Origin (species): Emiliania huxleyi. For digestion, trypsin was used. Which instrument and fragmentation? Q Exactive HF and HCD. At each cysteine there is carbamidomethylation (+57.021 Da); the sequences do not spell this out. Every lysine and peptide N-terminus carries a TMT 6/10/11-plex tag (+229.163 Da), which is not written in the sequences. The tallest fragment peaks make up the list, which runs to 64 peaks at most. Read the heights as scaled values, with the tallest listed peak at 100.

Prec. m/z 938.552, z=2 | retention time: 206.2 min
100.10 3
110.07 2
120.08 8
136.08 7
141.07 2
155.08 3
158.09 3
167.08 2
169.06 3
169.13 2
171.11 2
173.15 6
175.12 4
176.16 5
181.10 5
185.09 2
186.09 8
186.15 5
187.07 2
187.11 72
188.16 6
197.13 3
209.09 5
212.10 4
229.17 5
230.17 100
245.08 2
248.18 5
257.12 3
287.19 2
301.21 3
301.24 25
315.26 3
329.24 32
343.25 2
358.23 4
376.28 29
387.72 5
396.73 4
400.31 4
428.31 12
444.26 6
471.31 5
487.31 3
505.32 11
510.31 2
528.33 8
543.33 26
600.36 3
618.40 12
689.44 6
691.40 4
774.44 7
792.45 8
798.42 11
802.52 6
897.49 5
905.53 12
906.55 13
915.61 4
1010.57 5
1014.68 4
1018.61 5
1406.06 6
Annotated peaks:
376.28 → y1
505.32 → y2
618.40 → y3
689.44 → y4
802.52 → y5
915.61 → y6
1014.68 → y7
774.44 → y12^2
329.24 → b1
428.31 → b2
543.33 → b3
600.36 → b4
487.31 → y2-H2O
798.42 → b6-CH4SO
897.49 → b7-CH4SO
1010.57 → b8-CH4SO
301.24 → a1
400.31 → a2
906.55 → precursor-CH4SO^2
230.17 → whole tag
ID: VVDGM(ox)DVLLAIEK
Conf.: secure, 99%
PTMs: oxidation on M5
Calculated mass: 1875.0793 Da
Explained intensity: 56%
Bond coverage: 11 of 12
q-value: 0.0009
Order taken from the database: M5-D6